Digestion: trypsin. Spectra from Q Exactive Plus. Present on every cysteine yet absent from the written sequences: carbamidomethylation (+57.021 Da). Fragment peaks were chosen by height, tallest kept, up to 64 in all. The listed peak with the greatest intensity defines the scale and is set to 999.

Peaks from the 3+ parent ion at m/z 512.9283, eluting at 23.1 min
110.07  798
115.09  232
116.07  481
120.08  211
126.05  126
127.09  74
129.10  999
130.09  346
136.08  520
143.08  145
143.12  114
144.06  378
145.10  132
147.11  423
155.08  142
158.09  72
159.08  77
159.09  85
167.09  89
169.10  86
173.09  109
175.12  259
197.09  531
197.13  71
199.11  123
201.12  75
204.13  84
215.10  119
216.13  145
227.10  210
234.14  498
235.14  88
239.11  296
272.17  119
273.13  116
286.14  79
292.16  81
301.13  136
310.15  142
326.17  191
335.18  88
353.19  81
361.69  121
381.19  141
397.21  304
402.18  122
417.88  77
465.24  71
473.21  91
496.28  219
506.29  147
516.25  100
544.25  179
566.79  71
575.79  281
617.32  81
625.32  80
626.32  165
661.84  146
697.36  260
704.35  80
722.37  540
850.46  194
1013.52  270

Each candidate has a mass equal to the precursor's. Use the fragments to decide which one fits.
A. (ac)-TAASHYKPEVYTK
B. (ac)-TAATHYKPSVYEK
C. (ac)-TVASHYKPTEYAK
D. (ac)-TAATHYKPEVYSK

D

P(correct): 99%
Assignments:
110.07  imm(H)
115.09  internal AA-CO
116.07  a1
129.10  y1-H2O
130.09  y1-NH3
136.08  imm(Y)
143.08  internal AA
144.06  b1
145.10  internal AT-CO
147.11  y1
155.08  internal AT-H2O
173.09  internal AT
197.09  b2-H2O
199.11  y3^2
215.10  b2
216.13  y2-H2O
227.10  internal PE
234.14  y2
239.11  internal TH
273.13  internal HY-CO
286.14  b3
292.16  internal YK
301.13  internal HY
310.15  internal ATH
326.17  internal PEV
361.69  y6^2
381.19  internal AATH
397.21  y3
402.18  internal THY
417.88  y10^3
465.24  y12^3
473.21  internal ATHY
496.28  y4
566.79  y9-H2O^2
575.79  y9^2
625.32  y5
626.32  y10^2
661.84  y11^2
697.36  y12^2
704.35  y6-H2O
722.37  y6
850.46  y7
1013.52  y8